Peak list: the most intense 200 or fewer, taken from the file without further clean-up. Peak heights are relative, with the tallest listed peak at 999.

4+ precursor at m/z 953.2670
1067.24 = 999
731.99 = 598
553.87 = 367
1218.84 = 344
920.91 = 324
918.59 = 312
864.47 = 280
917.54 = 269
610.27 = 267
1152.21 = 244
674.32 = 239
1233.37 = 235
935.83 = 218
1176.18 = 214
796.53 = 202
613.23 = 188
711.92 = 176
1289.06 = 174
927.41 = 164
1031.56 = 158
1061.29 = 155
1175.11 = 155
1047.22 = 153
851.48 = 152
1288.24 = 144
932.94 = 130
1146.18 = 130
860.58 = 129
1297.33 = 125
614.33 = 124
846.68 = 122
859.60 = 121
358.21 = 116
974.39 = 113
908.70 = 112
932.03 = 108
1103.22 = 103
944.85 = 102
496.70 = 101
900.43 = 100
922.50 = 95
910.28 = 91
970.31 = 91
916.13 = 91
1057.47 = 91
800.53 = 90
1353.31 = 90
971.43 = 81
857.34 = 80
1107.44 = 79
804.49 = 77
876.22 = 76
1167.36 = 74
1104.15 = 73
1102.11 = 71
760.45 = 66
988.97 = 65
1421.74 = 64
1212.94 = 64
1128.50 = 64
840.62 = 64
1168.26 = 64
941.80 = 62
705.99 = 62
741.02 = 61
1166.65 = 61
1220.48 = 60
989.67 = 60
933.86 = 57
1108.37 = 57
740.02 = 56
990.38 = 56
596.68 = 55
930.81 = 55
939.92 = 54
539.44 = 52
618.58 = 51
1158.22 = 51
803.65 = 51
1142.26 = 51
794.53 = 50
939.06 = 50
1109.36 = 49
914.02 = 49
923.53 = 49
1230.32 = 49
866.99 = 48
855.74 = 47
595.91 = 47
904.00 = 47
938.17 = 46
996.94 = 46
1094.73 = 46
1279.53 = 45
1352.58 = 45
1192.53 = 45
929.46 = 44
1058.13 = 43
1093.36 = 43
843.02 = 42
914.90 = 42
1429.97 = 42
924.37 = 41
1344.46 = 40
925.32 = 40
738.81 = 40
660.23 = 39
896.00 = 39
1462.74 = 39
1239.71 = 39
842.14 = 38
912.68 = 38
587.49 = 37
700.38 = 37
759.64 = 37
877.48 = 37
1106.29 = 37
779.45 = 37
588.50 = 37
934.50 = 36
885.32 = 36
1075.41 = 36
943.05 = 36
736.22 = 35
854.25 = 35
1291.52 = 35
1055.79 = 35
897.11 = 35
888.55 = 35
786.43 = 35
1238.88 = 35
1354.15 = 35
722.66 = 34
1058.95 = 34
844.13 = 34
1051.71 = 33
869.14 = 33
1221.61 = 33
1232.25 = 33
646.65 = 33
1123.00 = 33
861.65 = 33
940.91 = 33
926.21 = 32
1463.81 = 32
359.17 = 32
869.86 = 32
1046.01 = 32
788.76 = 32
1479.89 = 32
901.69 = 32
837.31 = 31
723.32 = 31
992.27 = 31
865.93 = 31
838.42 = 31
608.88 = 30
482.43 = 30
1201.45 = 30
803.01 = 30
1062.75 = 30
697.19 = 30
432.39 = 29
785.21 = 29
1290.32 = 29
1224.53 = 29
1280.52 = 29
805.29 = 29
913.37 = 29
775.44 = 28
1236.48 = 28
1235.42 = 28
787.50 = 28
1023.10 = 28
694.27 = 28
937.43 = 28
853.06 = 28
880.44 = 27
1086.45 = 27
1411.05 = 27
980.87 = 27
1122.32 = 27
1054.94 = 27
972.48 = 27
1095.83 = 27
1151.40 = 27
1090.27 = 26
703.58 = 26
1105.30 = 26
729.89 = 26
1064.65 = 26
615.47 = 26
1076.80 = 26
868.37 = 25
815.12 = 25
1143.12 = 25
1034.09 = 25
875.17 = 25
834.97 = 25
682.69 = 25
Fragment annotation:
358.21	y4+
359.17	y4+ 13C
496.70	b4++
587.49	b1+
613.23	y7+
917.54	b12++
932.94	y17++
970.31	y8+
1103.22	y20++
1175.11	y22++
1218.84	b6+
1353.31	y25++
Best match: (+229.16)-K(+229.16)IYQNIQDGSLDLNAAESGVQHK(+229.16)PSAPQGG - high
Intensity explained: 11% | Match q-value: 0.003 | From protein: Ras-related protein Rab-14 (RAB14, P61106) | Measured neutral mass: 3809.039 Da | Residues the ladder does not order: I2-Q4, Q7-D8, G9-S10, L11-D12, N14-H22, P24-A26, P27-G30

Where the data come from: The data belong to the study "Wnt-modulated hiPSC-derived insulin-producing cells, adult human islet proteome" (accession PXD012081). The sample analysed here came from Homo sapiens. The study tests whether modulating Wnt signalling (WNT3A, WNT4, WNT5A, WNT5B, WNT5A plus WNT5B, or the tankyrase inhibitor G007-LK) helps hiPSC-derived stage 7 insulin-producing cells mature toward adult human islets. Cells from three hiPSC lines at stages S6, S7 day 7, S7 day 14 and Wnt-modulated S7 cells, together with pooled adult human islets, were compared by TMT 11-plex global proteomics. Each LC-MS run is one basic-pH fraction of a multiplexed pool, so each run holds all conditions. Cleaved with trypsin. Acquisition: CID on Orbitrap Fusion. Fragment masses are of low resolution, good to about 0.5 m/z.